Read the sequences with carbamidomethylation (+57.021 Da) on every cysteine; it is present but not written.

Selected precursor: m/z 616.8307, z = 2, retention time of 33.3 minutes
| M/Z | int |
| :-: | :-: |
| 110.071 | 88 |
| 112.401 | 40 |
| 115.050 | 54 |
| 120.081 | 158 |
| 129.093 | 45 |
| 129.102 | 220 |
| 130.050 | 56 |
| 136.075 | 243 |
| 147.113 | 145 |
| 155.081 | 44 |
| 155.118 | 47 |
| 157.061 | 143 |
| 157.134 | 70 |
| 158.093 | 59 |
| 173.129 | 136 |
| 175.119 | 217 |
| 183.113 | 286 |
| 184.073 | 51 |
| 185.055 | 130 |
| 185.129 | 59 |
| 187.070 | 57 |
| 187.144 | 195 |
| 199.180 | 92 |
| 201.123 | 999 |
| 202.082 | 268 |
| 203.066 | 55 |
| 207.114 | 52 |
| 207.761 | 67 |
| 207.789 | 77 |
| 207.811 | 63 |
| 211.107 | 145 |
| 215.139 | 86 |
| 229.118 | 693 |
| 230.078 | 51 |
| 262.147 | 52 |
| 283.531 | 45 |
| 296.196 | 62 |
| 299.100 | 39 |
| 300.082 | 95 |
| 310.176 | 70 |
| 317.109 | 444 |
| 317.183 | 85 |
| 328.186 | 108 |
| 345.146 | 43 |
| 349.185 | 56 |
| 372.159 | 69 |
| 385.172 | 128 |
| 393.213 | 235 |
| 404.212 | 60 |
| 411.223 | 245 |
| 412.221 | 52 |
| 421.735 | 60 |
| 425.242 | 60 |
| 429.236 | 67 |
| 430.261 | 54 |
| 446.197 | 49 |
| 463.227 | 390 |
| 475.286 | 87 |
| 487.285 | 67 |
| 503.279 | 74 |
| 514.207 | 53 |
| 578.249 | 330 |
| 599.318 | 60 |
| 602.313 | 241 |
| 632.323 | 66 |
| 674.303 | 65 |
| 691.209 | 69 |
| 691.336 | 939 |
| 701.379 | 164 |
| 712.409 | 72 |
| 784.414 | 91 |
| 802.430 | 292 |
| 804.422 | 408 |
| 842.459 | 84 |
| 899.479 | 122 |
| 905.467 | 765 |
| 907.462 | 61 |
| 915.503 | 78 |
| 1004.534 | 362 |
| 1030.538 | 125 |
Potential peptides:
* EVVTILDNSSR (prob. 99%)
Mods: none; Theoretical neutral mass: 1231.6408 Da; Error: +4.9 ppm; Backbone bonds with an ion: 9 of 10; Observed mass: 1231.647 Da
Ions assigned: 201.123 = a2, 691.336 = y6, 905.467 = y8, 229.118 = b2, 317.109 = int(DNS), 804.422 = y7, 463.227 = y4, 1004.534 = y9, 578.249 = y5, 202.082 = int(NS), 411.223 = b4-H2O, 175.119 = y1, 187.144 = int(TI-CO), 211.107 = b2-H2O, 328.186 = b3, 215.139 = int(TI), 310.176 = b3-H2O, 429.236 = b4, 674.303 = y6-NH3, 158.093 = y1-NH3, 349.185 = y3, 262.147 = y2, 184.073 = int(NS-H2O), 230.078 = int(DN), 446.197 = y4-NH3, 299.100 = int(DNS-H2O)

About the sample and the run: Protein cleavage by trypsin. The spectra come from Q Exactive, and fragmentation was by HCD.